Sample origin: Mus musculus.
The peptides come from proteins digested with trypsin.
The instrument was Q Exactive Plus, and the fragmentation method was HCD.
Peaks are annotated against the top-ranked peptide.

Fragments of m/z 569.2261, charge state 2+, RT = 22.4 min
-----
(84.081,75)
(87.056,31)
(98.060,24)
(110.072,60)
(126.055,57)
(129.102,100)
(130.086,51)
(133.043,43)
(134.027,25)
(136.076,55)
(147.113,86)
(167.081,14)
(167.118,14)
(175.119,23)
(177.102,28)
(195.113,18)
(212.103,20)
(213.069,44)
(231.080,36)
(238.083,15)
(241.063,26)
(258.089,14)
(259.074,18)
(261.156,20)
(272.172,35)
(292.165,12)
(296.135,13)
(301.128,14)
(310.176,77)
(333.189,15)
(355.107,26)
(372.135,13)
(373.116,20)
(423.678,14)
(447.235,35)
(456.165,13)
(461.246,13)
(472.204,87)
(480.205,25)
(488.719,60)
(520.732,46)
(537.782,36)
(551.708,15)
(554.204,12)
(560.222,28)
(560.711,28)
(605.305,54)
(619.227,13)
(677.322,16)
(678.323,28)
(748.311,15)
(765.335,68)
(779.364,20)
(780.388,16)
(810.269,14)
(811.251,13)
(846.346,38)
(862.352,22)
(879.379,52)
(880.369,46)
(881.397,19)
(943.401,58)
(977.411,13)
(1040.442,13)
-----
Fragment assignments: 84.081 immonium K-NH3, 110.072 immonium H, 129.102 y1-H2O, 130.086 y1-NH3, 133.043 a1, 136.076 immonium Y, 147.113 y1, 258.089 b2, 292.165 y2-H2O, 296.135 int. GTH, 310.176 y2, 355.107 b3-H2O, 373.116 b3, 447.235 y3, 456.165 int. C[+57.0215]GTH, 480.205 y8-H2O++, 560.222 p-H2O++, 560.711 p-NH3++, 605.305 y5, 748.311 y6-NH3, 765.335 y6, 810.269 b7-H2O, 811.251 b7-NH3, 862.352 y7-H2O, 880.369 y7, 977.411 y8
Possible peptides: {"C[+57.0215]PN[+0.9840]C[+57.0215]GTHYK": "fairly confident, 95%"}
Molecular formula: C46H68N14O16S2
Precursor mass error: -0.2 ppm
Explained intensity: 49%
Backbone bonds with an ion: 7 of 8
Precursor neutral mass: 1136.438 Da
Order not shown by the fragments: G5-T6